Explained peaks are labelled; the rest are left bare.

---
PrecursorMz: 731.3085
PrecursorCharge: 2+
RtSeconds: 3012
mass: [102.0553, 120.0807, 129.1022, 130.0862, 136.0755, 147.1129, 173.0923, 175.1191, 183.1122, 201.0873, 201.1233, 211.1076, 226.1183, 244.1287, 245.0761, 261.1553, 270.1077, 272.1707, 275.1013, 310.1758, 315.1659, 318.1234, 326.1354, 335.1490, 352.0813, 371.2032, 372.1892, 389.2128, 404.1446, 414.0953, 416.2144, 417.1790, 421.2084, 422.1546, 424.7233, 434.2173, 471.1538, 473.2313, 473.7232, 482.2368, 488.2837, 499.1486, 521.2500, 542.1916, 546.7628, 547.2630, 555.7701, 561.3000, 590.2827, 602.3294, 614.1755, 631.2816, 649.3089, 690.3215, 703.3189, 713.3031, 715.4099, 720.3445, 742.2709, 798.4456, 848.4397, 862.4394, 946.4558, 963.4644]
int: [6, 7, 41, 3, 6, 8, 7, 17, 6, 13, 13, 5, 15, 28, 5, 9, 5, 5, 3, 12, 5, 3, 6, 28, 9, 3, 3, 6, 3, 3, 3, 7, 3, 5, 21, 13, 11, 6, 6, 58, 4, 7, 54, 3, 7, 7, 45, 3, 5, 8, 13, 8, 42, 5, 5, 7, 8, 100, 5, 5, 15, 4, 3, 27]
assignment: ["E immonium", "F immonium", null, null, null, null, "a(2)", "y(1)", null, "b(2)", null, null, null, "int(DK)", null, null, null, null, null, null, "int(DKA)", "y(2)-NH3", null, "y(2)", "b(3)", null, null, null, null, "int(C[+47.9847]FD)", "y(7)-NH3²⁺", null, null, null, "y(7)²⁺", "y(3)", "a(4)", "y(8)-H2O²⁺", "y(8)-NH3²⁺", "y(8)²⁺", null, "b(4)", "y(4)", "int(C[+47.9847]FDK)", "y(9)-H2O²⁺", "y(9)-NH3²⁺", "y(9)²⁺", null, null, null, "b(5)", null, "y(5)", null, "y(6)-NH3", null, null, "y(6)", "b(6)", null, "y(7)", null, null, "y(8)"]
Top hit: AEC[+47.9847]FDKAQSVC[+57.0215]R
Probability correct: 90%
Runners-up: none
Elemental formula: C57H92N18O23S2
Calculated mass: 1460.6024 Da
Precursor mass error: +0.0 ppm
Bonds covered: 10 of 11
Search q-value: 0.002
Protein: Bone marrow proteoglycan (Prg2, Q61878)
Protein's organism: Mus musculus
Precursor neutral mass: 1460.602 Da
Stretches of unproven order: A1-E2

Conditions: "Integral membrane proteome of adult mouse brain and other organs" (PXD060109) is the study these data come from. Sample organism: Mus musculus. Conditions of this sample: genotype: wild type; material: spleen; extract: integral membrane fraction (carbonate-extracted); time: adult. Peptides were produced with trypsin as the protease.